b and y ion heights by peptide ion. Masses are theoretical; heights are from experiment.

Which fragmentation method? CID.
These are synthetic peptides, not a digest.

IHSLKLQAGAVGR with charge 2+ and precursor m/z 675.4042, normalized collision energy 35
• 232.140 [5] [y2+]
• 251.150 [46] [b2+]
• 329.685 [3] [y7++]
• 331.209 [7] [y3+]
• 338.182 [19] [b3+]
• 386.227 [4] [y8++]
• 402.246 [5] [y4+]
• 446.274 [3] [b8++]
• 450.275 [6] [y9++]
• 451.266 [11] [b4+]
• 459.267 [21] [y5+]
• 506.817 [5] [y10++]
• 510.303 [6] [b10++]
• 530.305 [28] [y6+]
• 550.333 [33] [y11++]
• 579.361 [14] [b5+]
• 588.348 [10] [b12++]
• 618.862 [61] [y12++]
• 658.363 [100] [y7+]
• 692.445 [13] [b6+]
• 771.447 [68] [y8+]
• 820.504 [9] [b7+]
• 891.541 [10] [b8+]
• 899.542 [37] [y9+]
• 948.562 [5] [b9+]
• 1012.626 [35] [y10+]
• 1019.600 [4] [b10+]
• 1099.658 [81] [y11+]
• 1118.668 [6] [b11+]
• 1175.690 [8] [b12+]
• 1236.717 [1] [y12+]

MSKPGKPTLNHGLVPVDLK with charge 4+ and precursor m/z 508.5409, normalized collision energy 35
• 147.113 [1] [y1+]
• 174.091 [1] [b3++]
• 188.116 [1] [y3++]
• 210.453 [1] [b6+++]
• 219.080 [2] [b2+]
• 251.128 [1] [b5++]
• 260.197 [43] [y2+]
• 276.486 [1] [b8+++]
• 286.176 [11] [y5++]
• 315.176 [3] [b6++]
• 326.531 [1] [y9+++]
• 335.710 [3] [y6++]
• 347.175 [3] [b3+]
• 352.195 [1] [b10+++]
• 363.702 [1] [b7++]
• 364.545 [1] [y10+++]
• 375.224 [3] [y3+]
• 392.252 [2] [y7++]
• 397.882 [8] [b11+++]
• 402.240 [2] [y11+++]
• 414.226 [1] [b8++]
• 416.889 [22] [b12+++]
• 420.763 [3] [y8++]
• 444.228 [2] [b4+]
• 454.583 [51] [b13+++]
• 468.273 [27] [y13+++]
• 470.768 [5] [b9++]
• 474.292 [3] [y4+]
• 487.606 [52] [b14+++]
• 489.293 [9] [y9++]
• 501.249 [3] [b5+]
• 519.957 [3] [b15+++]
• 527.789 [1] [b10++]
• 546.314 [2] [y10++]
• 552.980 [2] [b16+++]
• 571.345 [63] [y5+]
• 591.322 [100] [b17+++]
• 596.319 [7] [b11++]
• 602.856 [17] [y11++]
• 605.028 [11] [y17+++]
• 624.830 [10] [b12++]
• 629.344 [12] [b6+]
• 634.039 [42] [y18+++]
• 653.380 [6] [y12++]
• 670.413 [19] [y6+]
• 681.372 [30] [b13++]
• 701.906 [23] [y13++]
• 726.397 [1] [b7+]
• 730.906 [98] [b14++]
• 765.954 [1] [y14++]
• 779.432 [1] [b15++]
• 783.497 [4] [y7+]
• 828.966 [2] [b16++]
• 840.519 [4] [y8+]
• 842.991 [9] [y16++]
• 886.480 [5] [b17++]
• 940.528 [1] [b9+]
• 950.554 [1] [y18++]
• 977.578 [1] [y9+]
• 1054.571 [1] [b10+]
• 1191.630 [1] [b11+]

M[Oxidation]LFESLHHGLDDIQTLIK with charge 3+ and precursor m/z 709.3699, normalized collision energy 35
• 260.197 [1] [y2+]
• 261.127 [6] [b2+]
• 358.239 [1] [y6++]
• 373.281 [1] [y3+]
• 408.195 [8] [b3+]
• 473.266 [1] [y8++]
• 474.329 [3] [y4+]
• 506.239 [3] [b8++]
• 534.750 [3] [b9++]
• 537.238 [3] [b4+]
• 558.319 [1] [y10++]
• 591.292 [6] [b10++]
• 602.387 [3] [y5+]
• 624.270 [2] [b5+]
• 626.848 [12] [y11++]
• 648.806 [7] [b11++]
• 695.378 [9] [y12++]
• 715.471 [3] [y6+]
• 737.354 [1] [b6+]
• 751.920 [3] [y13++]
• 762.861 [2] [b13++]
• 795.436 [17] [y14++]
• 826.891 [2] [b14++]
• 830.498 [5] [y7+]
• 859.957 [32] [y15++]
• 874.413 [3] [b7+]
• 877.414 [2] [b15++]
• 933.491 [100] [y16++]
• 933.956 [100] [b16++]
• 945.525 [7] [y8+]
• 990.033 [10] [y17++]
• 990.498 [10] [b17++]
• 1011.472 [1] [b8+]
• 1058.609 [1] [y9+]
• 1068.493 [1] [b9+]
• 1115.631 [6] [y10+]
• 1252.690 [2] [y11+]
• 1296.604 [1] [b11+]
• 1411.631 [1] [b12+]
• 1524.715 [1] [b13+]
• 1589.865 [1] [y14+]

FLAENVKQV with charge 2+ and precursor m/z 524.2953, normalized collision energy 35
• 237.158 [1] [y4++]
• 246.145 [9] [y2+]
• 261.160 [39] [b2+]
• 294.179 [1] [y5++]
• 332.197 [9] [b3+]
• 358.701 [1] [y6++]
• 374.240 [22] [y3+]
• 394.219 [3] [y7++]
• 401.727 [1] [b7++]
• 450.761 [2] [y8++]
• 461.239 [8] [b4+]
• 465.756 [30] [b8++]
• 473.308 [6] [y4+]
• 575.282 [4] [b5+]
• 587.351 [17] [y5+]
• 674.351 [23] [b6+]
• 716.394 [17] [y6+]
• 787.431 [100] [y7+]
• 802.446 [30] [b7+]
• 900.515 [3] [y8+]
• 930.504 [18] [b8+]

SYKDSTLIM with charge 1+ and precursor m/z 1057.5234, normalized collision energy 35
• 376.226 [1] [y3+]
• 379.198 [1] [b3+]
• 477.274 [1] [y4+]
• 494.225 [11] [b4+]
• 564.306 [1] [y5+]
• 581.257 [3] [b5+]
• 679.333 [1] [y6+]
• 682.304 [8] [b6+]
• 795.388 [45] [b7+]
• 807.428 [8] [y7+]
• 908.472 [100] [b8+]
• 970.491 [1] [y8+]

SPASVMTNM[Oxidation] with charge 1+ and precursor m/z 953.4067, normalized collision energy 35
• 280.096 [9] [y2+]
• 343.161 [3] [b4+]
• 381.144 [24] [y3+]
• 442.230 [21] [b5+]
• 512.184 [100] [y4+]
• 573.270 [63] [b6+]
• 611.253 [26] [y5+]
• 674.318 [43] [b7+]
• 698.285 [28] [y6+]
• 769.322 [18] [y7+]
• 788.361 [84] [b8+]
• 866.375 [7] [y8+]

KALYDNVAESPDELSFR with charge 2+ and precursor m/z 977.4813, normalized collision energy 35
• 313.223 [2] [b3+]
• 322.187 [1] [y2+]
• 409.219 [5] [y3+]
• 438.235 [1] [b8++]
• 476.287 [6] [b4+]
• 522.303 [11] [y4+]
• 540.254 [1] [y9++]
• 546.272 [2] [b10++]
• 591.314 [19] [b5+]
• 594.798 [1] [b11++]
• 625.307 [1] [y11++]
• 651.346 [30] [y5+]
• 652.312 [8] [b12++]
• 682.328 [1] [y12++]
• 705.357 [3] [b6+]
• 766.373 [3] [y6+]
• 773.375 [1] [b14++]
• 804.425 [25] [b7+]
• 821.373 [2] [y14++]
• 863.426 [50] [y7+]
• 875.462 [13] [b8+]
• 877.915 [1] [y15++]
• 890.425 [1] [b16++]
• 913.434 [4] [y16++]
• 950.458 [79] [y8+]
• 1004.505 [29] [b9+]
• 1079.500 [35] [y9+]
• 1091.537 [18] [b10+]
• 1150.537 [100] [y10+]
• 1188.589 [1] [b11+]
• 1249.606 [18] [y11+]
• 1303.616 [22] [b12+]
• 1363.649 [46] [y12+]
• 1432.659 [5] [b13+]
• 1478.676 [18] [y13+]
• 1545.743 [5] [b14+]
• 1632.775 [2] [b15+]
• 1641.739 [12] [y14+]
• 1754.823 [3] [y15+]
• 1779.844 [2] [b16+]
• 1825.860 [3] [y16+]

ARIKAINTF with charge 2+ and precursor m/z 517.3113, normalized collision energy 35
• 166.086 [10] [y1+]
• 228.146 [15] [b2+]
• 235.166 [1] [b4++]
• 267.134 [30] [y2+]
• 270.684 [1] [b5++]
• 327.227 [5] [b6++]
• 341.230 [9] [b3+]
• 347.200 [7] [y6++]
• 381.177 [11] [y3+]
• 384.248 [10] [b7++]
• 403.742 [19] [y7++]
• 434.772 [57] [b8++]
• 469.325 [41] [b4+]
• 481.793 [12] [y8++]
• 494.261 [27] [y4+]
• 540.362 [23] [b5+]
• 565.298 [2] [y5+]
• 653.446 [100] [b6+]
• 693.393 [6] [y6+]
• 767.489 [58] [b7+]
• 806.477 [8] [y7+]
• 868.536 [4] [b8+]
• 962.578 [1] [y8+]